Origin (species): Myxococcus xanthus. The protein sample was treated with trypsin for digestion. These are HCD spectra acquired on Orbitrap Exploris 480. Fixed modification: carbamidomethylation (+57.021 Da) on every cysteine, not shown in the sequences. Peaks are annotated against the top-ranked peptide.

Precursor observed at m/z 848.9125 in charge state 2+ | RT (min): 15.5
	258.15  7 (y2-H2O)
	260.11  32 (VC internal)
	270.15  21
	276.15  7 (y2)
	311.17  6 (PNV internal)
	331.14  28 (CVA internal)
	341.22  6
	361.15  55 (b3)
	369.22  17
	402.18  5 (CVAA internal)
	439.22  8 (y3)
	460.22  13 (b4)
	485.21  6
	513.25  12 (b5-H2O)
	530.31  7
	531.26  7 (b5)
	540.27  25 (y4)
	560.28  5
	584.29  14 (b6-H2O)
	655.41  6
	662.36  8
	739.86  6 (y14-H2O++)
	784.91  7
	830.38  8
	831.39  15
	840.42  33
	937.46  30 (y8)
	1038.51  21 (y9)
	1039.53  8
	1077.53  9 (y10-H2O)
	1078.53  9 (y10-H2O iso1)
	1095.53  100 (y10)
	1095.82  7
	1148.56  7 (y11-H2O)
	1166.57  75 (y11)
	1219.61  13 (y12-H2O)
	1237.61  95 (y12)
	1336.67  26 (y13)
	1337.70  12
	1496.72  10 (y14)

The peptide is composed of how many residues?
Its length is 16 residues.

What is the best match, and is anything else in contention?
TVCVAAGTSPNVTYEK
Est. probability: 0.99

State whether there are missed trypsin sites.
Count: 0.

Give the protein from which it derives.
Pyridine nucleotide-disulfide oxidoreductase (BHS09_26815, A0AAE6G3I5), residues 799 to 814; number of other genes with the same peptide: 1.

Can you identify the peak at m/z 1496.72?
The peak at m/z 1496.72 is the ion y14, which here means the last 14 residues (CVAAGTSPNVTYEK), charge 1+.